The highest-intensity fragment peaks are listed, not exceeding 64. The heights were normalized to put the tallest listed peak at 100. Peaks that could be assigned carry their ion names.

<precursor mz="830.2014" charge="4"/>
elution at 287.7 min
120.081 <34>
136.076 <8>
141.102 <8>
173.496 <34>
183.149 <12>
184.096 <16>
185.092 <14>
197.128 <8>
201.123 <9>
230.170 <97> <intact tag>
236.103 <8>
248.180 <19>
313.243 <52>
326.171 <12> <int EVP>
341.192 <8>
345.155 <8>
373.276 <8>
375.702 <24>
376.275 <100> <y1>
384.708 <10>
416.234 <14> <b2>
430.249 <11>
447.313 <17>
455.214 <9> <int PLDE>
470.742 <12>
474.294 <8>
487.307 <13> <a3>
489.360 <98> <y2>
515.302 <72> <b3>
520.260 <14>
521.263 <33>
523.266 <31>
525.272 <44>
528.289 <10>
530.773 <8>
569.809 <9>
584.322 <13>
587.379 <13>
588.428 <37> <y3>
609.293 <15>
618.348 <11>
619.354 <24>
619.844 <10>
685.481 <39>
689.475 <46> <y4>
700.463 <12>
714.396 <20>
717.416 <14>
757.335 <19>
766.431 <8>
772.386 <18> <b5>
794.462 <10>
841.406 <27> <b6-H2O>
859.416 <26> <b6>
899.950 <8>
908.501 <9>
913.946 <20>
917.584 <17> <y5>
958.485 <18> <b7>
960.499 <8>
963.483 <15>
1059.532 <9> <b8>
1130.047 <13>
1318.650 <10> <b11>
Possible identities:
- [+229.1629]-GEVPC[+57.0215]SVTTASPLDEATLTELK[+100.0160]TVLK[+229.1629] [tentative, 40%]

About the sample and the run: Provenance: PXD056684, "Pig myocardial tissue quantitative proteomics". Sample from Sus scrofa domesticus. Experimental condition: strain: Large White; material: myocardial tissue. The protease here was trypsin. Tandem mass spectra were obtained on Orbitrap Fusion by means of HCD fragmentation.